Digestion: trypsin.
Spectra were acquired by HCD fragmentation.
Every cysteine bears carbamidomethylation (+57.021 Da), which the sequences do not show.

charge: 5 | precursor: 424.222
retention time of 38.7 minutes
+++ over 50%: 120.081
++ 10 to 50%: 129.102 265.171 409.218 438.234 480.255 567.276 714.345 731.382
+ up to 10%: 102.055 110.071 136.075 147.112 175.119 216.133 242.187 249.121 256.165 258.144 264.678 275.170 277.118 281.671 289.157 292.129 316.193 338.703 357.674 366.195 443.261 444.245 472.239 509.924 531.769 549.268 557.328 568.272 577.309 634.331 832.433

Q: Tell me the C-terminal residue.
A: Arginine, written R.

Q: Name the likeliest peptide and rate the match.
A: SKLGGFSDDLHKTPGPAAYR
Certainty: 99%
Also possible: none close

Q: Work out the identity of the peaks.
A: 110.071 (imm H), 120.081 (imm F), 136.075 (imm Y), 175.119 (y1), 216.133 (b2), 242.187 (int KL), 289.157 (y5^2), 292.129 (int GFS), 366.195 (y7^2), 409.218 (y3), 443.261 (b5), 480.255 (y4), 509.924 (y14^3), 577.309 (y5), 634.331 (y6), 731.382 (y7), 832.433 (y8)

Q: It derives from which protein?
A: Ciliary microtubule associated protein 1A (CIMAP1A, Q96PU9), residues 167 to 186.

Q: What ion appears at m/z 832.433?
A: The peak at m/z 832.433 is the ion y8, which here means the last 8 residues (TPGPAAYR), charge 1+.

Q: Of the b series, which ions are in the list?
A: b2 and b5.

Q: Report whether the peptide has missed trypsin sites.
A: Missed after K2 and K12; count 2.